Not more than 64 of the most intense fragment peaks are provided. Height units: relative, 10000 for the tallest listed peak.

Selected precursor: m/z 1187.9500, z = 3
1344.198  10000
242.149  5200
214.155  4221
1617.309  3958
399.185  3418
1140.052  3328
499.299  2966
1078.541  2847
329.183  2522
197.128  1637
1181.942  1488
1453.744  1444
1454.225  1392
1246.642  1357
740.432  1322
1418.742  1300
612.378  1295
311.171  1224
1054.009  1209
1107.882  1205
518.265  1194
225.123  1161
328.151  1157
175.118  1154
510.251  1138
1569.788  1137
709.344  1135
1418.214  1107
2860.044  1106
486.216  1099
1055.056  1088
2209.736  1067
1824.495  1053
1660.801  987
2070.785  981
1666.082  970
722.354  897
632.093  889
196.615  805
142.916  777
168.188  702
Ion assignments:
mz,ion
175.118,y1
499.299,y5
612.378,y6
740.432,y7
1140.052,y22++
1344.198,y26++
242.149,b2
329.183,b3
225.123,b2-NH3
311.171,b3-H2O
510.251,b5-NH3
709.344,b7-H2O
214.155,a2
1181.942,precursor-NH3+++
197.128,int. PV
328.151,int. PTE
399.185,int. PTEA
Top hit: QLSPTEAFPVLVGDMDNSGSLNAQVIHQLGPGLR picked at isotope +1
Reliability: 40%
Other possibilities: QLSPTEAFPVLVGDMDN[Deamidated]SGSLNAQVIHQLGPGLR (10%); QLSPTEAFPVLVGDMDNSGSLN[Deamidated]AQVIHQLGPGLR (5%); QLSPTEAFPVLVGDMDNSGSLNAQ[Deamidated]VIHQLGPGLR (5%)

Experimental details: This one is from Homo sapiens. Recorded for this sample: material: prostate tissue, formalin-fixed paraffin-embedded; method: Super-SILAC spike-in standard, SAX fractionation, Q Exactive; extract: whole cell protein extract, FASP digest. Proteins were subjected to digestion with trypsin. Precursor fragmentation: HCD.